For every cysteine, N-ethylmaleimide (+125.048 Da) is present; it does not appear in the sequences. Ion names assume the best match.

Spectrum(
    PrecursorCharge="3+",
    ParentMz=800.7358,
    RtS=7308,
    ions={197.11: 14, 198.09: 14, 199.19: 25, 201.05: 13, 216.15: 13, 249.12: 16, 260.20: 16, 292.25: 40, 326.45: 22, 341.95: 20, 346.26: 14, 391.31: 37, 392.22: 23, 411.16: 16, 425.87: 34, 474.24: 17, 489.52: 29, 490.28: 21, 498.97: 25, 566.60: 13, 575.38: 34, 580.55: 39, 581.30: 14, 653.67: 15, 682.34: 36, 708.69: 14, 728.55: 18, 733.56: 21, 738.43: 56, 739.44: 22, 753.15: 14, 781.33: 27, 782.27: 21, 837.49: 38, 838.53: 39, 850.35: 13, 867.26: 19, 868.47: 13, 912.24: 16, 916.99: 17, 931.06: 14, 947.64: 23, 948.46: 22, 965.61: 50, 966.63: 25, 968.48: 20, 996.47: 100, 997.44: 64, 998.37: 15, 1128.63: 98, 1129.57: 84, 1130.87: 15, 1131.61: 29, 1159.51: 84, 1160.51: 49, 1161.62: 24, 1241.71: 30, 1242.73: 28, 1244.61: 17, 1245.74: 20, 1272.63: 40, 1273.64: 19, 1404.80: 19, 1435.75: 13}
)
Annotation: a(1) (201.05) | y(2) (260.20) | b(5)++ (341.95) | b(6)++ (391.31) | b(8)++ (498.97) | y(5) (575.38) | b(9)++ (580.55) | b(5) (682.34) | y(6) (738.43) | y(6) 13C (739.44) | b(6) (781.33) | y(7) (837.49) | b(7)-H2O (850.35) | y(8)-H2O (947.64) | y(8) (965.61) | y(8) 13C (966.63) | a(8) (968.48) | b(8) (996.47) | b(8) 13C (997.44) | y(9) (1128.63) | y(9) 13C (1129.57) | b(9) (1159.51) | b(9) 13C (1160.51) | y(10) (1241.71) | y(10) 13C (1242.73) | b(10) (1272.63) | b(10) 13C (1273.64) | y(11) (1404.80) | b(11) (1435.75)
Possible sequences:
- CRAPEVSQYIYQVYDSILK (99%)
Chemical formula: C109H166N26O33S | Calculated monoisotopic mass: 2399.1831 Da | Mass error: +1.0 ppm | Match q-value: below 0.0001 | Residues whose order the peaks leave open: C1-E5, S7-Q8, D15-I17, L18-K19

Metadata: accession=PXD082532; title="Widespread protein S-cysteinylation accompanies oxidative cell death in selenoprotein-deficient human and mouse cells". Species in the dataset: Homo sapiens and Mus musculus. Conditions of this sample: extract: in-gel tryptic digest. The proteins had been digested by trypsin. Instrument: Orbitrap Fusion Lumos (fragmentation by HCD). Fragment masses are of low resolution, good to about 0.5 m/z.